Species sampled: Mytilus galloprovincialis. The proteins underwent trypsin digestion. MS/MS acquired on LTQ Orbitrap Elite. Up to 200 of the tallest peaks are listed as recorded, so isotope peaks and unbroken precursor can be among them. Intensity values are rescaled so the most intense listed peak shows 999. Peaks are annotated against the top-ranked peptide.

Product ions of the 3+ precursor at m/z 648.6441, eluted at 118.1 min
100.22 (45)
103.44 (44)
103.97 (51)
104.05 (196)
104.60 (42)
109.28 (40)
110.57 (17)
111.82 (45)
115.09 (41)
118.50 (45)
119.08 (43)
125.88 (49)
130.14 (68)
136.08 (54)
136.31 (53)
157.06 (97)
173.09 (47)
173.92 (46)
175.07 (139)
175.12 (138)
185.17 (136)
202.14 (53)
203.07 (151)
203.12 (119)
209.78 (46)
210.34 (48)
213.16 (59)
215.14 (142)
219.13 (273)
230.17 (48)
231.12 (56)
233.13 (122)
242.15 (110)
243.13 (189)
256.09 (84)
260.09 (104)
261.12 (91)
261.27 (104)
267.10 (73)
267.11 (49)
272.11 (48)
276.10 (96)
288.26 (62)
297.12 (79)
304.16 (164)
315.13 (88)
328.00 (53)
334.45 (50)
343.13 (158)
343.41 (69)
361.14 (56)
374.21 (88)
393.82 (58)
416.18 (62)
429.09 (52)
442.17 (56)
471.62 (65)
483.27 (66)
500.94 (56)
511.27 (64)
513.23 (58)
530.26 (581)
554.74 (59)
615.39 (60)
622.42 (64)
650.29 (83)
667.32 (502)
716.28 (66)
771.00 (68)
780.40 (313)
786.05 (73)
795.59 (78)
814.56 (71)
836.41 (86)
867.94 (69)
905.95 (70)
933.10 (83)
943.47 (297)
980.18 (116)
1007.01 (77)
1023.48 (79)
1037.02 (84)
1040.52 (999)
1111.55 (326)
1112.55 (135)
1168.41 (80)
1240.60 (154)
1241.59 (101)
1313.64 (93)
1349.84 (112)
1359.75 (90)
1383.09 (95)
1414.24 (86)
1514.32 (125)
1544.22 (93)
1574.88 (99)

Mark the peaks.
104.05 is imm M; 130.14 is reporter; 136.08 is imm Y; 175.07 is a2; 175.12 is y1; 185.17 is VL-CO internal; 203.07 is b2; 203.12 is MV-CO internal; 213.16 is VL internal; 215.14 is LE-CO internal; 231.12 is MV internal; 233.13 is PY-CO internal; 243.13 is LE internal; 260.09 is b3; 261.12 is PY internal; 304.16 is y2; 343.13 is b4-H2O; 361.14 is b4; 374.21 is PYL internal; 416.18 is y3-NH3; 511.27 is PYLH internal; 513.23 is y4-NH3; 530.26 is y4; 650.29 is y5-NH3; 667.32 is y5; 780.40 is y6; 943.47 is y7; 1023.48 is y8-NH3; 1040.52 is y8; 1111.55 is y9; 1112.55 is y9 iso1; 1240.60 is y10

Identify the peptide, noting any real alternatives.
SDGTMVLEAPYLHPEER
Est. probability: 99%

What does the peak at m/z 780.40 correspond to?
The ion y6 accounts for m/z 780.40: the last 6 residues (LHPEER), charge 1+.

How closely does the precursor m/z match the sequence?
With a calculated m/z of 648.6438, the error comes to +0.5 ppm.

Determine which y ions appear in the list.
y1, y2, y4, y5, y6, y7, y8, y9 and y10.

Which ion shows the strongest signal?
Peak m/z 1040.52 -> y8: the last 8 residues (PYLHPEER), charge 1+.